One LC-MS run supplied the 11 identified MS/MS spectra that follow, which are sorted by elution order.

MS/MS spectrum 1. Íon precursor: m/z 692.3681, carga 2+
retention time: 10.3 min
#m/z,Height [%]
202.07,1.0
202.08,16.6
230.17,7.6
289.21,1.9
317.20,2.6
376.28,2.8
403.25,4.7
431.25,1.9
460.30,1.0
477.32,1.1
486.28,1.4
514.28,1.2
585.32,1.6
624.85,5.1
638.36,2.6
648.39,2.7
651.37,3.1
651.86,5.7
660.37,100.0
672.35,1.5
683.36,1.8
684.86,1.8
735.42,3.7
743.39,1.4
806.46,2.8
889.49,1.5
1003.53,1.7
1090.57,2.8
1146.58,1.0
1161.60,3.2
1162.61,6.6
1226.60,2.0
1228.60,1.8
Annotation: 376.28 (y1 +K[+229.1629]) | 477.32 (y2 +T) | 648.39 (y4 +GN) | 735.42 (y5 +S) | 806.46 (y6 +A) | 317.20 (b1 +[+229.1629]-S) | 431.25 (b2 +N) | 460.30 (y2-NH3) | 889.49 (y7-CH4SO) | 1003.53 (y8-CH4SO) | 514.28 (b3-CH4SO) | 585.32 (b4-CH4SO) | 672.35 (b5-CH4SO) | 289.21 (a1) | 403.25 (a2) | 660.37 (precursor-CH4SO^2+) | 683.36 (precursor-H2O^2+) | 230.17 (cleaved tag)
Call: [+229.1629]-SNM[+15.9949]ASGNTK[+229.1629] (90%)
Matched intensity: 72%
Order not fixed by the main ion series: G6-N7

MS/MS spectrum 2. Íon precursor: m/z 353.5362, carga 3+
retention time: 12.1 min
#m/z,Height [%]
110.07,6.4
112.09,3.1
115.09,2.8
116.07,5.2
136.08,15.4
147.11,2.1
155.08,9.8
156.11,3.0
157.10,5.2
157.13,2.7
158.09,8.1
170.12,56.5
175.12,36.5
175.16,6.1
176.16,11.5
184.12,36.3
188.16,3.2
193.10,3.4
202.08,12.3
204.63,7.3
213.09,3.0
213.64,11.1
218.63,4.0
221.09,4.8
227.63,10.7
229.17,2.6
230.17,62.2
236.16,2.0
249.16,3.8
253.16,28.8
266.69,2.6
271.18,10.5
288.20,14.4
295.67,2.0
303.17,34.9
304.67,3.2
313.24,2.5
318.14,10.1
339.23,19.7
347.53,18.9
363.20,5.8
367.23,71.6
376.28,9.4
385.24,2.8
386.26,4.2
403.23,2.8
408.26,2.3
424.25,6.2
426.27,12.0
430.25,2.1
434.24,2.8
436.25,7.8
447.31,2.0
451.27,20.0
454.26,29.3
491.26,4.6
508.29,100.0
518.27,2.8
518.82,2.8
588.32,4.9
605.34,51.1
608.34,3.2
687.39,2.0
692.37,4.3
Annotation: 175.12 (y1 +R) | 288.20 (y2 +L) | 451.27 (y3 +Y) | 508.29 (y4 +G) | 605.34 (y5 +P) | 303.17 (y5^2+) | 692.37 (y6 +S) | 367.23 (b1 +[+229.1629]-H) | 184.12 (b1^2+) | 454.26 (b2 +S) | 227.63 (b2^2+) | 608.34 (b4 +PG) | 304.67 (b4^2+) | 158.09 (y1-NH3) | 271.18 (y2-NH3) | 434.24 (y3-NH3) | 491.26 (y4-NH3) | 588.32 (y5-NH3) | 436.25 (b2-H2O) | 218.63 (b2-H2O^2+) | 295.67 (b4-H2O^2+) | 339.23 (a1) | 426.27 (a2) | 347.53 (precursor-H2O^3+) | 155.08 (int PG) | 193.10 (int GY-CO) | 221.09 (int GY) | 318.14 (int PGY) | 110.07 (imm H) | 112.09 (imm R-NH3) | 136.08 (imm Y) | 230.17 (cleaved tag)
Call: [+229.1629]-HSPGYLR (99%)
Matched intensity: 74%
Order not fixed by the main ion series: none

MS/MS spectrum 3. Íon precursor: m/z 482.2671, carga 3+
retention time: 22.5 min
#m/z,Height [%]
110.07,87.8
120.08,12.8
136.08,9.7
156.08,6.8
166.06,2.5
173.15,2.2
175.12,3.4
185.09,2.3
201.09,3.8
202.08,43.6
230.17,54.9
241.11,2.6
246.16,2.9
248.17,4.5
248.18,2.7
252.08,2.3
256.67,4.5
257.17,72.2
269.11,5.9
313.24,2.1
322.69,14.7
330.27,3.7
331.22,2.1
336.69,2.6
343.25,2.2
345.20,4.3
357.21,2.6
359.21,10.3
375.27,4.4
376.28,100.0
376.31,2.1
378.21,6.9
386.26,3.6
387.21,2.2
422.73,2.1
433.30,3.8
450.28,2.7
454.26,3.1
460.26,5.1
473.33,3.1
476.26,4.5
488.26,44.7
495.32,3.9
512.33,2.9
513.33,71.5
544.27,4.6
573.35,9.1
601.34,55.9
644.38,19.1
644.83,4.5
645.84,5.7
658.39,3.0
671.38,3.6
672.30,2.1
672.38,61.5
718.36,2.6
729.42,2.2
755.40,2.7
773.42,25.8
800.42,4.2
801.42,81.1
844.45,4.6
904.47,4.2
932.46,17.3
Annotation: 376.28 (y1 +K[+229.1629]) | 513.33 (y2 +H) | 257.17 (y2^2+) | 644.38 (y3 +M) | 322.69 (y3^2+) | 773.42 (y4 +E) | 387.21 (y4^2+) | 844.45 (y5 +A) | 422.73 (y5^2+) | 359.21 (b1 +[+229.1629]-E) | 488.26 (b2 +E) | 601.34 (b3 +L) | 672.38 (b4 +A) | 801.42 (b5 +E) | 932.46 (b6 +M) | 495.32 (y2-H2O) | 755.40 (y4-H2O) | 378.21 (y4-H2O^2+) | 331.22 (a1) | 460.26 (a2) | 573.35 (a3) | 904.47 (a6) | 476.26 (precursor-H2O^3+) | 201.09 (int AE) | 241.11 (int MH-CO) | 269.11 (int MH) | 110.07 (imm H) | 230.17 (cleaved tag)
Call: [+229.1629]-EELAEMHK[+229.1629] (99%)
Matched intensity: 82%
Order not fixed by the main ion series: none

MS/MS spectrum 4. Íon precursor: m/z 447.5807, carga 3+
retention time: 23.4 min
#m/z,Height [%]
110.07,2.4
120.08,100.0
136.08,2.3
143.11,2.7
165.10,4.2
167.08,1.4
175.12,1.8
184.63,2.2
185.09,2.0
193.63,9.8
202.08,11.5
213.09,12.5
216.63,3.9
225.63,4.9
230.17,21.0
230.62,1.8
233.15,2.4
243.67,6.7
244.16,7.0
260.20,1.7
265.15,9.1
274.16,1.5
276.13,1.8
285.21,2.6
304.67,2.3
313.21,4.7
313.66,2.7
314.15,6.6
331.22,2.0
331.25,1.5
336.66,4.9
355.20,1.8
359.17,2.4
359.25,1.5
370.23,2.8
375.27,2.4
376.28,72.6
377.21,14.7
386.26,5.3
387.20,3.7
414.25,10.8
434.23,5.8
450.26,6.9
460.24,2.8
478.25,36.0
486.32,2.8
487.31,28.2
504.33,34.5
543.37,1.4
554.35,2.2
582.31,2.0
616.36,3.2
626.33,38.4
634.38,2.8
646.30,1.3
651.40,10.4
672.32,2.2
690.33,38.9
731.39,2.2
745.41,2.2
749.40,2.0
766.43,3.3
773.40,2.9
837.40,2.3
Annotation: 376.28 (y1 +K[+229.1629]) | 504.33 (y2 +Q) | 651.40 (y3 +F) | 766.43 (y4 +D) | 377.21 (b1 +[+229.1629]-M[+15.9949]) | 478.25 (b2 +T) | 690.33 (b4 +PD) | 837.40 (b5 +F) | 359.25 (y1-NH3) | 486.32 (y2-H2O) | 487.31 (y2-NH3) | 244.16 (y2-NH3^2+) | 634.38 (y3-NH3) | 749.40 (y4-NH3) | 414.25 (b2-CH4SO) | 460.24 (b2-H2O) | 626.33 (b4-CH4SO) | 672.32 (b4-H2O) | 773.40 (b5-CH4SO) | 450.26 (a2) | 185.09 (int PD-CO) | 213.09 (int PD) | 276.13 (int FQ) | 120.08 (imm F) | 230.17 (cleaved tag)
Call: [+229.1629]-M[+15.9949]TPDFQK[+229.1629] (99%)
Matched intensity: 77%
Order not fixed by the main ion series: none

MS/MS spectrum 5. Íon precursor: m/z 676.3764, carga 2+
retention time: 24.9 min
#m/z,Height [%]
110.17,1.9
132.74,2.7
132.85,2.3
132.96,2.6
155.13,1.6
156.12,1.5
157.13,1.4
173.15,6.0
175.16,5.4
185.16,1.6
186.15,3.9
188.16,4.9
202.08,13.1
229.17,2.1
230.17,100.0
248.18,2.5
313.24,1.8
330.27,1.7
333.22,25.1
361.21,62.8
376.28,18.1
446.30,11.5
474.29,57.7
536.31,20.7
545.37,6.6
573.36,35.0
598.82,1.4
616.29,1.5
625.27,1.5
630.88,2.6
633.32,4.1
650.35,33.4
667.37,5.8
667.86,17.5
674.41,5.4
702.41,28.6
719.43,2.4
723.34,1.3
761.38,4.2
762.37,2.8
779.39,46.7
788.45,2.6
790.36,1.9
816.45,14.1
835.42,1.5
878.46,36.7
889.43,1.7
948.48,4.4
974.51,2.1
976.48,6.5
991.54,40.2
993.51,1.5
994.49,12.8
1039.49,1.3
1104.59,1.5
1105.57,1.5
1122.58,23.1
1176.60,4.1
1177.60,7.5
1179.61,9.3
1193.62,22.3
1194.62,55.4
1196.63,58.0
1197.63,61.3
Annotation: 376.28 (y1 +K[+229.1629]) | 536.31 (y2 +C[+57.0215]) | 650.35 (y3 +N) | 779.39 (y4 +E) | 878.46 (y5 +V) | 991.54 (y6 +L) | 361.21 (b1 +[+229.1629]-M) | 474.29 (b2 +L) | 573.36 (b3 +V) | 702.41 (b4 +E) | 816.45 (b5 +N) | 976.48 (b6 +C[+57.0215]) | 633.32 (y3-NH3) | 761.38 (y4-H2O) | 974.51 (y6-NH3) | 333.22 (a1) | 446.30 (a2) | 545.37 (a3) | 674.41 (a4) | 788.45 (a5) | 948.48 (a6) | 667.37 (precursor-H2O^2+) | 667.86 (precursor-NH3^2+) | 230.17 (cleaved tag)
Call: [+229.1629]-MLVENC[+57.0215]K[+229.1629] (99%)
Matched intensity: 64%
Order not fixed by the main ion series: none

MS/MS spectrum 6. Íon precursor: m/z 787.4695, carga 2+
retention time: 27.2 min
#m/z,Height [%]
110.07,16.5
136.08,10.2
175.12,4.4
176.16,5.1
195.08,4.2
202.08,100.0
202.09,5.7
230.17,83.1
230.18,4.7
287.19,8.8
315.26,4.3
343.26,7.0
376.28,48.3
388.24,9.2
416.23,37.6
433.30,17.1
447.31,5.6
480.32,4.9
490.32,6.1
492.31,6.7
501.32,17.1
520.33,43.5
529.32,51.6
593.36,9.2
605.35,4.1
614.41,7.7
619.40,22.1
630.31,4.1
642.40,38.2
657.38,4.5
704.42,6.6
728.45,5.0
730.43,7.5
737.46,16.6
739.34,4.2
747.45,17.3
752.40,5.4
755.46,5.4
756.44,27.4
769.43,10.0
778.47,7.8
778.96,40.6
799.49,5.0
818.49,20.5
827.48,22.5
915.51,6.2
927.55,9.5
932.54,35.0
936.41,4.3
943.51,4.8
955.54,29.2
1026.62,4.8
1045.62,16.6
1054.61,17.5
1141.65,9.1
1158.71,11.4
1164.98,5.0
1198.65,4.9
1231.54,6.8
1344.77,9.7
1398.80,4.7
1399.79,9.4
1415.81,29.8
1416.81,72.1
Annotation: 376.28 (y1 +K[+229.1629]) | 433.30 (y2 +G) | 520.33 (y3 +S) | 619.40 (y4 +V) | 747.45 (y5 +Q) | 818.49 (y6 +A) | 932.54 (y7 +N) | 1045.62 (y8 +I) | 1158.71 (y9 +L) | 287.19 (b1 +[+229.1629]-G) | 416.23 (b2 +E) | 529.32 (b3 +L) | 642.40 (b4 +I) | 756.44 (b5 +N) | 827.48 (b6 +A) | 955.54 (b7 +Q) | 1054.61 (b8 +V) | 1141.65 (b9 +S) | 730.43 (y5-NH3) | 915.51 (y7-NH3) | 388.24 (a2) | 501.32 (a3) | 614.41 (a4) | 728.45 (a5) | 799.49 (a6) | 927.55 (a7) | 778.47 (precursor-H2O^2+) | 778.96 (precursor-NH3^2+) | 230.17 (cleaved tag)
Call: [+229.1629]-GELINAQVSGK[+229.1629] (99%)
Matched intensity: 62%
Order not fixed by the main ion series: none

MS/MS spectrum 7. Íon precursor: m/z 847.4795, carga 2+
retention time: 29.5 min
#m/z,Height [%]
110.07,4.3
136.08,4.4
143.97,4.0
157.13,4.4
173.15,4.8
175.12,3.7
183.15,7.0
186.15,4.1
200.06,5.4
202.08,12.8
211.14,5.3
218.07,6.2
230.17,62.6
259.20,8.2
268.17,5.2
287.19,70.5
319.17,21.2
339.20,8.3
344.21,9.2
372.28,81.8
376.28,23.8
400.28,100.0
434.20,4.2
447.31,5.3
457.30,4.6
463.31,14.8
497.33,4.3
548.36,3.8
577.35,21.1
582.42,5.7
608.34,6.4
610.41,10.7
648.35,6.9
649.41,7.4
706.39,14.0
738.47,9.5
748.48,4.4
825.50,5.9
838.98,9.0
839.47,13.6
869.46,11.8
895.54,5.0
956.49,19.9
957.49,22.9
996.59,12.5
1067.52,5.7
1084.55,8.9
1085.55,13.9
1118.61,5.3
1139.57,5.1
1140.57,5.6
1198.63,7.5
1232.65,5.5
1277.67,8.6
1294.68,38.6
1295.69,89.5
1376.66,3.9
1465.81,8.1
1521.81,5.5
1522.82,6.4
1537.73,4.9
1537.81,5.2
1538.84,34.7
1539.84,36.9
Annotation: 376.28 (y1 +K[+229.1629]) | 463.31 (y2 +S) | 577.35 (y3 +N) | 706.39 (y4 +E) | 869.46 (y5 +Y) | 956.49 (y6 +S) | 1084.55 (y7 +Q) | 1294.68 (y9 +PL) | 287.19 (b1 +[+229.1629]-G) | 400.28 (b2 +I) | 497.33 (b3 +P) | 610.41 (b4 +L) | 738.47 (b5 +Q) | 825.50 (b6 +S) | 1067.52 (y7-NH3) | 1277.67 (y9-NH3) | 259.20 (a1) | 372.28 (a2) | 582.42 (a4) | 183.15 (int IP-CO) | 211.14 (int IP) | 339.20 (int PLQ) | 136.08 (imm Y) | 230.17 (cleaved tag) | 957.49 (y6 13C)
Call: [+229.1629]-GIPLQSYENSK[+229.1629] (99%)
Matched intensity: 59%
Order not fixed by the main ion series: none

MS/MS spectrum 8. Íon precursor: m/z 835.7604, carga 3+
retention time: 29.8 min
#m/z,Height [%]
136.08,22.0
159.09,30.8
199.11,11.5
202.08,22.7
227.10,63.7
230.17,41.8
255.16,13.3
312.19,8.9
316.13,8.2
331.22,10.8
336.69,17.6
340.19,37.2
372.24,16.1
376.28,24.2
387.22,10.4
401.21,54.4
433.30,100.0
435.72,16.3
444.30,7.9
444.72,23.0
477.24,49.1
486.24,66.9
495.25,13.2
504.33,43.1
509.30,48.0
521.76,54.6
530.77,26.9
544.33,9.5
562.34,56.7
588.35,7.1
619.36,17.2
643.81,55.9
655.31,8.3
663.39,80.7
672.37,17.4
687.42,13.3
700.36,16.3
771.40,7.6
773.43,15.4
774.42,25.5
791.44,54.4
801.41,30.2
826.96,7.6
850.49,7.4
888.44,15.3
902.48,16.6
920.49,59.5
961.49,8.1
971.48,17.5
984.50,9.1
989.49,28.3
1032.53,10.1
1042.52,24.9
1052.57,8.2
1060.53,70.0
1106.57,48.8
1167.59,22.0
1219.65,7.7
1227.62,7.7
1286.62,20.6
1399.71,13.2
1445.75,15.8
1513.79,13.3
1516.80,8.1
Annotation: 376.28 (y1 +K[+229.1629]) | 433.30 (y2 +G) | 562.34 (y3 +E) | 663.39 (y4 +T) | 791.44 (y5 +Q) | 920.49 (y6 +E) | 1106.57 (y7 +W) | 1219.65 (y8 +I) | 1445.75 (y10 +PE) | 372.24 (b2 +[+229.1629]-AA) | 509.30 (b3 +H) | 255.16 (b3^2+) | 672.37 (b4 +Y) | 336.69 (b4^2+) | 801.41 (b5 +E) | 401.21 (b5^2+) | 888.44 (b6 +S) | 444.72 (b6^2+) | 989.49 (b7 +T) | 495.25 (b7^2+) | 1060.53 (b8 +A) | 530.77 (b8^2+) | 1286.62 (b10 +PE) | 643.81 (b10^2+) | 1399.71 (b11 +I) | 700.36 (b11^2+) | 544.33 (y3-H2O) | 773.43 (y5-H2O) | 774.42 (y5-NH3) | 387.22 (y5-H2O^2+) | 902.48 (y6-H2O) | 435.72 (b6-H2O^2+) | 971.48 (b7-H2O) | 486.24 (b7-H2O^2+) | 1042.52 (b8-H2O) | 521.76 (b8-H2O^2+) | 961.49 (a7) | 1032.53 (a8) | 199.11 (int PE-CO) | 227.10 (int PE) | 316.13 (int WE) | 340.19 (int PEI) | 655.31 (int PEIWE) | 136.08 (imm Y) | 159.09 (imm W) | 230.17 (cleaved tag)
Call: [+229.1629]-AAHYESTAPEIWEQTEGK[+229.1629] (99%)
Matched intensity: 84%
Order not fixed by the main ion series: A1-A2, P9-E10

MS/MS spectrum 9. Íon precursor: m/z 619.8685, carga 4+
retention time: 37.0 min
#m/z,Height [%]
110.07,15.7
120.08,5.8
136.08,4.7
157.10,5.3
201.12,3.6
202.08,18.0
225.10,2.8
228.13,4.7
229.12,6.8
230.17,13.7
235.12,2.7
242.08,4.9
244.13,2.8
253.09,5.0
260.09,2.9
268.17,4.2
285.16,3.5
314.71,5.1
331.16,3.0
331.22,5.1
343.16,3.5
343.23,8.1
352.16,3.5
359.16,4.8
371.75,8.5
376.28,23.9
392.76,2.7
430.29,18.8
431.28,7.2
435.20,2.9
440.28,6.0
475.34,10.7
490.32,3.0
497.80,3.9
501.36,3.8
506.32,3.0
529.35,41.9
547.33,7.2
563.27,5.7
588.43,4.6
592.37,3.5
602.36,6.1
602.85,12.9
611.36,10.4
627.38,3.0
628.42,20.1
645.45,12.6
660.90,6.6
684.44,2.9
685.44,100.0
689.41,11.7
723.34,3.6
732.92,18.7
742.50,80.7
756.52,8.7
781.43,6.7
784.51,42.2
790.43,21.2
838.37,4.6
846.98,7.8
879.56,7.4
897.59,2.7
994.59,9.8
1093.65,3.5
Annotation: 376.28 (y1 +K[+229.1629]) | 475.34 (y2 +V) | 588.43 (y3 +L) | 645.45 (y4 +G) | 742.50 (y5 +P) | 371.75 (y5^2+) | 879.56 (y6 +H) | 440.28 (y6^2+) | 994.59 (y7 +D) | 497.80 (y7^2+) | 1093.65 (y8 +V) | 547.33 (y8^2+) | 611.36 (y9^2+ +Q) | 660.90 (y10^2+ +V) | 689.41 (y11^2+ +G) | 732.92 (y12^2+ +S) | 790.43 (y13^2+ +D) | 846.98 (y14^2+ +L) | 331.22 (b1 +[+229.1629]-T) | 430.29 (b2 +V) | 529.35 (b3 +V) | 628.42 (b4 +V) | 685.44 (b5 +G) | 784.51 (b6 +V) | 897.59 (b7 +L) | 314.71 (y4-NH3^2+) | 602.36 (y9-H2O^2+) | 602.85 (y9-NH3^2+) | 781.43 (y13-H2O^2+) | 501.36 (a3) | 756.52 (a6) | 157.10 (int VG) | 201.12 (int LD-CO) | 225.10 (int DH-CO) | 228.13 (int VQ) | 229.12 (int LD) | 235.12 (int HP) | 242.08 (int DSG-H2O) | 244.13 (int SGV) | 253.09 (int DH) | 260.09 (int DSG) | 268.17 (int PGL) | 285.16 (int GVQ) | 343.16 (int QVD) | 352.16 (int VDH) | 359.16 (int DSGV) | 110.07 (imm H) | 230.17 (cleaved tag)
Call: [+229.1629]-TVVVGVLDSGVQVDHPGLVK[+229.1629] (99%)
Matched intensity: 88%
Order not fixed by the main ion series: none

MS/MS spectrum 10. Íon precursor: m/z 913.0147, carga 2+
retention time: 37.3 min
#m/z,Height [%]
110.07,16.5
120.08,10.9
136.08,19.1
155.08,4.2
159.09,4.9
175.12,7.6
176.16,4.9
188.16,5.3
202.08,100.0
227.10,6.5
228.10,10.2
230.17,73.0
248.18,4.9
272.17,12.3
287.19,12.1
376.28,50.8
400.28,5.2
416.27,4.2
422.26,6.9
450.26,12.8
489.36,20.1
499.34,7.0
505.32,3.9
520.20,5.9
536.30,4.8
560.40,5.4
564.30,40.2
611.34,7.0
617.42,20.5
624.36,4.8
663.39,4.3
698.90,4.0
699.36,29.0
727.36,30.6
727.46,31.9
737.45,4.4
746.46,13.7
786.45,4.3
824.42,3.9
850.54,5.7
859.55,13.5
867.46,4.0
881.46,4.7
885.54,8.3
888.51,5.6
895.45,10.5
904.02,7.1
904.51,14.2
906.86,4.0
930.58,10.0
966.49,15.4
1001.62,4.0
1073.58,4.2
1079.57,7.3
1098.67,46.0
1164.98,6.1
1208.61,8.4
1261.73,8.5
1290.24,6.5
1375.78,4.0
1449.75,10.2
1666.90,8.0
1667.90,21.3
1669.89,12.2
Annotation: 376.28 (y1 +K[+229.1629]) | 489.36 (y2 +L) | 560.40 (y3 +A) | 617.42 (y4 +G) | 746.46 (y5 +E) | 859.55 (y6 +L) | 930.58 (y7 +A) | 1001.62 (y8 +A) | 1098.67 (y9 +P) | 1261.73 (y10 +Y) | 1375.78 (y11 +N) | 287.19 (b1 +[+229.1629]-G) | 450.26 (b2 +Y) | 564.30 (b3 +N) | 727.36 (b4 +Y) | 824.42 (b5 +P) | 895.45 (b6 +A) | 966.49 (b7 +A) | 1079.57 (b8 +L) | 1208.61 (b9 +E) | 1449.75 (b12 +GAL) | 422.26 (a2) | 536.30 (a3) | 699.36 (a4) | 867.46 (a6) | 904.02 (precursor-H2O^2+) | 904.51 (precursor-NH3^2+) | 136.08 (imm Y) | 230.17 (cleaved tag)
Call: [+229.1629]-GYNYPAALEGALK[+229.1629] (99%)
Matched intensity: 58%
Order not fixed by the main ion series: none

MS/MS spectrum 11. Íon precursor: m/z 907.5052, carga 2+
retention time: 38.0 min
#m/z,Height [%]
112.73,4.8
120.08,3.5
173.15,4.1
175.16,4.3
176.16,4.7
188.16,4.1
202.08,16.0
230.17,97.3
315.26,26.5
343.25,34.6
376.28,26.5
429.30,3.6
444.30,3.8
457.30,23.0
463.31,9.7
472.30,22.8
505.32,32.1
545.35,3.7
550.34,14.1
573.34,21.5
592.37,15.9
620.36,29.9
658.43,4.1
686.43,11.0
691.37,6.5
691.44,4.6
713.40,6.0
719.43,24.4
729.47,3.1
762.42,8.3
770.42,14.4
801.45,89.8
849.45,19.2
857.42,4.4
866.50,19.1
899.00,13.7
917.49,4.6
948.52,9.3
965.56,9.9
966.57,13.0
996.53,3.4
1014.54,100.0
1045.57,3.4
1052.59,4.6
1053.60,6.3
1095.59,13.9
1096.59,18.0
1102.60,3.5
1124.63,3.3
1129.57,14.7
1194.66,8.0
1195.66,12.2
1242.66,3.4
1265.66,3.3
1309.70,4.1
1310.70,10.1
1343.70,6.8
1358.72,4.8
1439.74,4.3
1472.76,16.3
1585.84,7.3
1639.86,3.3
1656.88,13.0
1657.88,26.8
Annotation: 376.28 (y1 +K[+229.1629]) | 505.32 (y2 +E) | 762.42 (y5 +AAD) | 849.45 (y6 +S) | 948.52 (y7 +V) | 1095.59 (y8 +F) | 343.25 (b1 +[+229.1629]-L) | 457.30 (b2 +N) | 620.36 (b3 +Y) | 719.43 (b4 +V) | 866.50 (b5 +F) | 965.56 (b6 +V) | 1052.59 (b7 +S) | 1194.66 (b9 +AA) | 1309.70 (b10 +D) | 315.26 (a1) | 429.30 (a2) | 592.37 (a3) | 691.44 (a4) | 899.00 (precursor-NH3^2+) | 120.08 (imm F) | 230.17 (cleaved tag) | 1096.59 (y8 13C)
Call: [+229.1629]-LNYVFVSAADEK[+229.1629] (99%)
Matched intensity: 47%
Order not fixed by the main ion series: none

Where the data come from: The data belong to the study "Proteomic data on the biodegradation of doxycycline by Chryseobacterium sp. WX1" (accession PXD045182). In terms of species, the sample is from Chryseobacterium sp. P567. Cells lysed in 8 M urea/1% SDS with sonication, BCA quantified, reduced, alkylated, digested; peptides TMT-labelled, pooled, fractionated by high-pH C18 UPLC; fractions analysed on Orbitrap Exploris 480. Sample details: strain: WX1; material: cells; time: 24 h; medium: doxycycline degradation medium. Proteins were cut into peptides with trypsin. How were the spectra acquired? On Orbitrap Exploris 480, using HCD.